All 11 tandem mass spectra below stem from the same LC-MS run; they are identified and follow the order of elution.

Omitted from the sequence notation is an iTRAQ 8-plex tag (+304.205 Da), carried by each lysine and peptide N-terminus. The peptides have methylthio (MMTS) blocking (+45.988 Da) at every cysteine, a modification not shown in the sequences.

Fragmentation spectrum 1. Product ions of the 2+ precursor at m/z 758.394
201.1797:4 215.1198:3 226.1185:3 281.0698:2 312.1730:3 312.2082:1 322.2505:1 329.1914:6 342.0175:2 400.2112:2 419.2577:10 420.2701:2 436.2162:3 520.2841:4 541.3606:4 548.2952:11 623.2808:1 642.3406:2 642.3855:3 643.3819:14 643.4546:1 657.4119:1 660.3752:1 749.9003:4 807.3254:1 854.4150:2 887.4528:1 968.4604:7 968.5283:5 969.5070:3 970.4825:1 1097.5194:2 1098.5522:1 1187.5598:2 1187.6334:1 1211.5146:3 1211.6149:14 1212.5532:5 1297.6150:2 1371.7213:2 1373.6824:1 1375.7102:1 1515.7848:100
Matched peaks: 329.19 is y3 | 419.26 is b1 | 436.22 is y9(2+) | 548.30 is b2 | 854.42 is y9-17 | 887.45 is b5 | 1097.52 is y11 | 1098.55 is b8-18
Potential peptides:
1) NEPQNATGAPGR (confidence 90%)
PTMs: only the fixed ones
Calculated mass: 1514.7744 Da
Share of listed intensity explained: 15%
Residues the ladder does not order: Q4-N5, A6-A9, P10-R12

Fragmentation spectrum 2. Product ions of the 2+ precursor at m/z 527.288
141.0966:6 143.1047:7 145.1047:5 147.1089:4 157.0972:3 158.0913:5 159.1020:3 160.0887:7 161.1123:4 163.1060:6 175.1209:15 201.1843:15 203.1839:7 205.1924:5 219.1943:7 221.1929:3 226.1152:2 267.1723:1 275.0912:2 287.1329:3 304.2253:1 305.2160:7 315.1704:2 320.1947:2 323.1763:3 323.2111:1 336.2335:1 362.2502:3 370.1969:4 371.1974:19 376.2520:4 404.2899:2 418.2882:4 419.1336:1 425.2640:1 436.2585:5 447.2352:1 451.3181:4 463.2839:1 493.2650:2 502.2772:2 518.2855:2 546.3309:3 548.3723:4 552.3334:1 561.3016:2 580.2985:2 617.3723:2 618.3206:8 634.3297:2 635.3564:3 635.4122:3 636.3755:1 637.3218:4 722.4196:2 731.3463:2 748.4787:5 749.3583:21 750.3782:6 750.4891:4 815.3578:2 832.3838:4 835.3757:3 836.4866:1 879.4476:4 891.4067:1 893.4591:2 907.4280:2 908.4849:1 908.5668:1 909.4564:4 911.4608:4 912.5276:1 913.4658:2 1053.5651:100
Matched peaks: 158.09 is y1-17 | 175.12 is y1 | 287.13 is y2-17 | 436.26 is b1 | 493.27 is b2 | 518.29 is prec-18(2+) | 561.30 is y5 | 580.30 is b3 | 618.32 is y6 | 637.32 is b4 | 879.45 is b6 | 1053.57 is prec
Potential peptides:
1) MGSGIER (confidence 90%)
PTMs: only the fixed ones
Calculated mass: 1052.5591 Da
Share of listed intensity explained: 39%
Residues the ladder does not order: I5-E6

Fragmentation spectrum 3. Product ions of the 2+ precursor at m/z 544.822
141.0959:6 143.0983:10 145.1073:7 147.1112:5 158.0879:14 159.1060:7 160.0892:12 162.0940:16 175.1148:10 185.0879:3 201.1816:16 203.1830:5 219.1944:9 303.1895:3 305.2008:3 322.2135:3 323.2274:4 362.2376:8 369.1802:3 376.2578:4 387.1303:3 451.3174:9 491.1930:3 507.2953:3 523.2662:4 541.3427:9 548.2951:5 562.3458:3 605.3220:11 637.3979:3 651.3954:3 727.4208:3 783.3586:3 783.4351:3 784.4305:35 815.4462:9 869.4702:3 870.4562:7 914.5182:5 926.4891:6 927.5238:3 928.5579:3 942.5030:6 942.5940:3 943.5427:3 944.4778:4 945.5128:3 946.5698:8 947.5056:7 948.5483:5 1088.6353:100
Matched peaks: 175.11 is y1 | 362.24 is b1 | 541.34 is y5 | 548.30 is b3 | 605.32 is b4 | 727.42 is y7 | 815.45 is b6 | 914.52 is b7 | 1088.64 is prec
Potential peptides:
1) GGEGPLVR (confidence 90%)
PTMs: only the fixed ones
Calculated mass: 1087.6293 Da
Share of listed intensity explained: 37%
Residues the ladder does not order: G2-E3, P5-L6

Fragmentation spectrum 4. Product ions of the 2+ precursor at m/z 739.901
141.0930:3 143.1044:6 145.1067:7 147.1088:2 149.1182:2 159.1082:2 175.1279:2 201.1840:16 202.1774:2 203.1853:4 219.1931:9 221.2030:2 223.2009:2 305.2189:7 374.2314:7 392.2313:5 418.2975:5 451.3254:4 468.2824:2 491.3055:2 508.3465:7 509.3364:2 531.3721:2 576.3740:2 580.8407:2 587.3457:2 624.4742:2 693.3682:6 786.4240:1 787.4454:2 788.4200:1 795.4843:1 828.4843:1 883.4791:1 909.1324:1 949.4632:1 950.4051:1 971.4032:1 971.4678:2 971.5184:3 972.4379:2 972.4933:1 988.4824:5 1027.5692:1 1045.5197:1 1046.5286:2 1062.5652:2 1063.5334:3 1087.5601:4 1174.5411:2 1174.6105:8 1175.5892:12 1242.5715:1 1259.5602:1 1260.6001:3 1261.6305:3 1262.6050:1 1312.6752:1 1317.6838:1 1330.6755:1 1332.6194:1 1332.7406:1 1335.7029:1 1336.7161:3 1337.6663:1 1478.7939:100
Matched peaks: 451.33 is y1 | 491.31 is b2 | 508.35 is y2 | 693.37 is b4 | 786.42 is y4 | 971.47 is b6 | 988.48 is y6 | 1087.56 is y7 | 1478.79 is prec
Potential peptides:
1) SVSDYDGK (confidence 90%)
PTMs: only the fixed ones
Calculated mass: 1477.7874 Da
Share of listed intensity explained: 44%
Residues the ladder does not order: S3-D4, Y5-D6

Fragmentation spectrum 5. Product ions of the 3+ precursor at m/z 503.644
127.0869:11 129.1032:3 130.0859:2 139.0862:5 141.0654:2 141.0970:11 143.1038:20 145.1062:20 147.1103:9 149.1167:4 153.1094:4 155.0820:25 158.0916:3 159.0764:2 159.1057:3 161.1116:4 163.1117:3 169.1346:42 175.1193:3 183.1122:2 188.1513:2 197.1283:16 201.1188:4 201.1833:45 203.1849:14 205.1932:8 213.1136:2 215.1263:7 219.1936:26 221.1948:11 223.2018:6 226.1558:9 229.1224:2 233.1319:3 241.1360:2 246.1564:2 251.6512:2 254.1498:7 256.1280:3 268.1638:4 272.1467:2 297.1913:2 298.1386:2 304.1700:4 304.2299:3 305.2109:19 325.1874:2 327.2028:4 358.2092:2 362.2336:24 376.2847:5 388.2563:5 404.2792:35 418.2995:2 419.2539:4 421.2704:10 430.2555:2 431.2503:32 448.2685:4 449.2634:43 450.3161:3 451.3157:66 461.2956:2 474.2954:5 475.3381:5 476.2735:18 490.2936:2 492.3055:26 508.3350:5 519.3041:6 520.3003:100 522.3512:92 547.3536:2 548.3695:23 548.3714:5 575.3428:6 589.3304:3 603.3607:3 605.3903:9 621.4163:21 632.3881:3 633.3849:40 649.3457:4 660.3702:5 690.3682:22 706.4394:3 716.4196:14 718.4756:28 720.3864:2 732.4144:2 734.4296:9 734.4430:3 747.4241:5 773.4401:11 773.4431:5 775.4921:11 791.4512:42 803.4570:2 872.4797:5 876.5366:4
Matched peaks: 127.09 is int GP-28 | 141.07 is int SA-18 | 155.08 is int GP | 159.08 is int SA | 197.13 is int PV | 254.15 is int GPV | 256.13 is int TGP | 268.16 is int PVA | 305.21 is intact tag | 325.19 is int GPVA | 362.23 is b1 | 421.27 is a2 | 430.26 is y6-17(2+) | 431.25 is b2-18 | 449.26 is b2 | 451.32 is y1 | 492.31 is a3 | 520.30 is b3 | 522.35 is y2 | 605.39 is a4 | 621.42 is y3 | 633.38 is b4 | 706.44 is a5 | 716.42 is b5-18 | 718.48 is y4 | 734.43 is b5 | 773.44 is b6-18 | 775.49 is y5 | 791.45 is b6 | 876.54 is y6
Potential peptides:
1) GSAITGPVAK (confidence 99%)
PTMs: only the fixed ones
Calculated mass: 1507.9184 Da
Share of listed intensity explained: 57%
Residues the ladder does not order: none

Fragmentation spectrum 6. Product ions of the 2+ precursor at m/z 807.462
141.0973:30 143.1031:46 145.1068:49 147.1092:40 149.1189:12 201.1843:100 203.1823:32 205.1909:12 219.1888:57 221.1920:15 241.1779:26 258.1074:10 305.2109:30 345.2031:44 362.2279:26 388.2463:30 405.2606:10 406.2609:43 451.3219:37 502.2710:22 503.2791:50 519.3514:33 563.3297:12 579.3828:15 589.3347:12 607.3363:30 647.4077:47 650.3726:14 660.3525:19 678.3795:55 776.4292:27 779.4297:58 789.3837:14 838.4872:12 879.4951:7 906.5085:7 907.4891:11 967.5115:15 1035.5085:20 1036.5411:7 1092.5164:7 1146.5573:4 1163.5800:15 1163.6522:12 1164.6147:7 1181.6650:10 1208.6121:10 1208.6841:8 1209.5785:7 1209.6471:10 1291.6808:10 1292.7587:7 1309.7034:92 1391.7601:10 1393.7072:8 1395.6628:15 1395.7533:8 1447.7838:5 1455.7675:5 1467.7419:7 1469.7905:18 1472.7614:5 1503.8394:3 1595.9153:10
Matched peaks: 406.26 is b1 | 451.32 is y1 | 519.35 is b2 | 579.38 is y2 | 647.41 is b3 | 838.49 is y4 | 879.50 is a5 | 907.49 is b5 | 967.51 is y5 | 1146.56 is b7-17 | 1163.58 is b7 | 1208.68 is y7
Potential peptides:
1) TIQEMQQK (confidence 99%)
PTMs: only the fixed ones
Calculated mass: 1612.9068 Da
Share of listed intensity explained: 17%
Residues the ladder does not order: none

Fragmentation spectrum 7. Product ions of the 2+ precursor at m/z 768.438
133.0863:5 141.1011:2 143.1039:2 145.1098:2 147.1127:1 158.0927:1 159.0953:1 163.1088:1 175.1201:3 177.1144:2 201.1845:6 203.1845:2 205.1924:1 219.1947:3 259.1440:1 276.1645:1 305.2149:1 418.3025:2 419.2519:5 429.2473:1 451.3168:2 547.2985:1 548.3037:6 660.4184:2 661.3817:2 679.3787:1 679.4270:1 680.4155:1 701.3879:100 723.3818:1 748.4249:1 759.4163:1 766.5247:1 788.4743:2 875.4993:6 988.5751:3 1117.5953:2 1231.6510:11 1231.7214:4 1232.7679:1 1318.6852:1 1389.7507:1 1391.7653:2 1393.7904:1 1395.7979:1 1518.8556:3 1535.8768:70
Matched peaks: 158.09 is y1-17 | 175.12 is y1 | 259.14 is y2-17 | 276.16 is y2 | 305.21 is intact tag | 419.25 is b1 | 429.25 is y4-17 | 548.30 is b2 | 660.42 is y6 | 661.38 is b3 | 748.42 is b4 | 788.47 is y8 | 875.50 is y9 | 988.58 is y10 | 1535.88 is prec
Potential peptides:
1) NELSGALTGLTR (confidence 90%)
PTMs: only the fixed ones
Calculated mass: 1534.8622 Da
Share of listed intensity explained: 38%
Residues the ladder does not order: G5-A6, L7-L10

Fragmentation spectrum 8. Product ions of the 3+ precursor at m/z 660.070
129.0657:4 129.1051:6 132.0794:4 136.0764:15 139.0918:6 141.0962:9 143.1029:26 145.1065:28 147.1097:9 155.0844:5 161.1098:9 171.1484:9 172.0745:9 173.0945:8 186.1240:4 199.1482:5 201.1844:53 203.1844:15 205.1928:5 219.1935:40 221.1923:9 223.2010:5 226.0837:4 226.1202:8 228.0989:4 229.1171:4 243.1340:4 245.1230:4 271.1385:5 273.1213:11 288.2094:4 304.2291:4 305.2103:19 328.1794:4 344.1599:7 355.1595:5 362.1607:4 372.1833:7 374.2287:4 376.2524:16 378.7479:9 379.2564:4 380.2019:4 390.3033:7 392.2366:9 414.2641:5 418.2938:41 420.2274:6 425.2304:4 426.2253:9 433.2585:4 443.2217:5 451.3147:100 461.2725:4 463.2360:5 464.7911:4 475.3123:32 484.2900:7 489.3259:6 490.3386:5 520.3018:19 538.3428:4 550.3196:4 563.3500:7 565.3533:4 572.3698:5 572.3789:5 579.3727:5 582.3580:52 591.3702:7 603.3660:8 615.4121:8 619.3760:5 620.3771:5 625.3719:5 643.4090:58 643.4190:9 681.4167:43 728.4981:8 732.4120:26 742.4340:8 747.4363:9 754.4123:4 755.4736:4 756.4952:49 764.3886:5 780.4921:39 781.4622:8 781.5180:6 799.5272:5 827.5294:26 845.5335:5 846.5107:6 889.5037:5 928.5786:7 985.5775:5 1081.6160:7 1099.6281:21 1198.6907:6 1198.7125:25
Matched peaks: 226.12 is int GPA | 271.14 is int GNV | 273.12 is int TGN | 305.21 is intact tag | 390.30 is a1 | 418.29 is b1 | 451.31 is y1 | 475.31 is b2 | 572.37 is b3 | 582.36 is y2 | 615.41 is a4 | 643.41 is b4 | 681.42 is y3 | 728.50 is a5 | 756.50 is b5 | 780.49 is y4 | 799.53 is a6 | 827.53 is b6 | 928.58 is b7 | 1081.62 is b9-18 | 1099.63 is b9 | 1198.71 is b10
Potential peptides:
1) LGPALATGNVVVMK (confidence 99%)
PTMs: only the fixed ones
Calculated mass: 1977.1906 Da
Share of listed intensity explained: 48%
Residues the ladder does not order: G8-N9

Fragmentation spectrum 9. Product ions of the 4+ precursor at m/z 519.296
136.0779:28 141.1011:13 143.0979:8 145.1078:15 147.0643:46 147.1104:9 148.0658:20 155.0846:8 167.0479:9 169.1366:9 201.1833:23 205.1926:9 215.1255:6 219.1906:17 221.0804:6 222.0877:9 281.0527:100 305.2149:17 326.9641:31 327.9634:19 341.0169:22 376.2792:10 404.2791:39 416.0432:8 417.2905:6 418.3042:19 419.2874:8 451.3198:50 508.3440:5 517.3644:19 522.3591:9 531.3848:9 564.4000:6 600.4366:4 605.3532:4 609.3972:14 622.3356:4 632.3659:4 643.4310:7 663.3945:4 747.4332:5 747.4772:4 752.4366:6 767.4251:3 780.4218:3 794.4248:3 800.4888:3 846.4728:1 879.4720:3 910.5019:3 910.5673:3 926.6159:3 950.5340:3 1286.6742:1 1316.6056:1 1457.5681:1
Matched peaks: 136.08 is immonium Y | 305.21 is intact tag | 376.28 is a1 | 404.28 is b1 | 451.32 is y1 | 517.36 is b2 | 522.36 is y2 | 609.40 is y3 | 910.50 is b5
Potential peptides:
1) VITEYLNAQESAK (confidence 99%)
PTMs: only the fixed ones
Calculated mass: 2073.1567 Da
Share of listed intensity explained: 27%
Residues the ladder does not order: T3-Y5, L6-E10

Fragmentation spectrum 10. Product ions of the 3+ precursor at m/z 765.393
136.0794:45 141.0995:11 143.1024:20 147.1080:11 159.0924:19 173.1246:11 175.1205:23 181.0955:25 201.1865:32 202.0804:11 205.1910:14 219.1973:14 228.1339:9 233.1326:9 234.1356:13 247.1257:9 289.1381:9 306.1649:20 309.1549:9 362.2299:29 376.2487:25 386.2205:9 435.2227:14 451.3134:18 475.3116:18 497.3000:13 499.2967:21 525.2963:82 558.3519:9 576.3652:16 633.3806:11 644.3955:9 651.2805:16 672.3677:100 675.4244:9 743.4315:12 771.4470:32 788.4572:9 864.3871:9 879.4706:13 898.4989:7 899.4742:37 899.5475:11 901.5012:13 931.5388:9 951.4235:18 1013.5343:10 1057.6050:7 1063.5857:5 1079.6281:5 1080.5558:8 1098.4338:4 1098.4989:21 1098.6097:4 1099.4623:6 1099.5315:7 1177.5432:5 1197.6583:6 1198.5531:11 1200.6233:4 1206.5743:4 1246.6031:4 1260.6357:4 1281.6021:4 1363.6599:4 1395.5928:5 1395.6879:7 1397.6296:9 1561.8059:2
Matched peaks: 175.12 is y1 | 289.14 is y2-17 | 306.16 is y2 | 362.23 is b1 | 435.22 is int TVFS | 497.30 is a2 | 525.30 is b2 | 651.28 is y5 | 672.37 is b3 | 771.45 is b4 | 864.39 is y7 | 951.42 is y8 | 1080.56 is b7-17 | 1098.50 is y9 | 1281.60 is y11-17
Potential peptides:
1) GYFVQPTVFSNVTDEMR (confidence 90%)
PTMs: only the fixed ones
Calculated mass: 2293.1356 Da
Share of listed intensity explained: 39%
Residues the ladder does not order: Q5-V8, N11-V12, T13-E15

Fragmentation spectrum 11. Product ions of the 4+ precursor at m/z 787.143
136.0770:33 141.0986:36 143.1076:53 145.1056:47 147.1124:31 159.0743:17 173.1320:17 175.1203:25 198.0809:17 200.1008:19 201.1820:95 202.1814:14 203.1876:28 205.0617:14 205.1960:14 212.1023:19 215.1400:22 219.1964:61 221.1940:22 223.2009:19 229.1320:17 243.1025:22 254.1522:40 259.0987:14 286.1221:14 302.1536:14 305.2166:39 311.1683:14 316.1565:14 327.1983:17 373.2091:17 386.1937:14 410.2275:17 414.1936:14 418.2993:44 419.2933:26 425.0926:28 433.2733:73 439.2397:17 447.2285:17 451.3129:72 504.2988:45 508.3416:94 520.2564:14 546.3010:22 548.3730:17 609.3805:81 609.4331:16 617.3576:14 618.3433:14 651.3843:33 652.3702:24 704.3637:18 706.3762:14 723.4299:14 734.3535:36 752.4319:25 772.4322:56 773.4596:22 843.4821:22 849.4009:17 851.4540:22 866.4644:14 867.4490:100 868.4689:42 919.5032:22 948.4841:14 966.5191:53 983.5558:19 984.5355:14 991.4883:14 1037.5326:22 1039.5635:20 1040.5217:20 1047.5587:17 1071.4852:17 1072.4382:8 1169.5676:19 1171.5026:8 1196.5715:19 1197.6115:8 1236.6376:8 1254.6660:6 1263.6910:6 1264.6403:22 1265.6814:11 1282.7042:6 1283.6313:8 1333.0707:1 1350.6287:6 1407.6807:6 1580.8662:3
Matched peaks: 136.08 is immonium Y | 200.10 is int GAA | 433.27 is b1 | 451.31 is y1 | 504.30 is b2 | 508.34 is y2 | 609.38 is y3 | 651.38 is b3 | 752.43 is b4 | 843.48 is y5 | 867.45 is b5 | 966.52 is b6 | 1047.56 is y7 | 1264.64 is b10-18
Potential peptides:
1) QAFTDVATGSLGQGLGAACGM(ox)AYTGK (confidence 90%)
PTMs: oxidation on M21
Calculated mass: 3144.5504 Da
Share of listed intensity explained: 30%
Residues the ladder does not order: A7-C19, G20-M21, A22-Y23

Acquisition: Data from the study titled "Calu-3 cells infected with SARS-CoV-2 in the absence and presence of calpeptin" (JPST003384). The sample derives from Homo sapiens. Recorded for this sample: strain: Calu-3; material: cells. Cleavage enzyme: trypsin. Mass spectrometer used: TripleTOF 5600.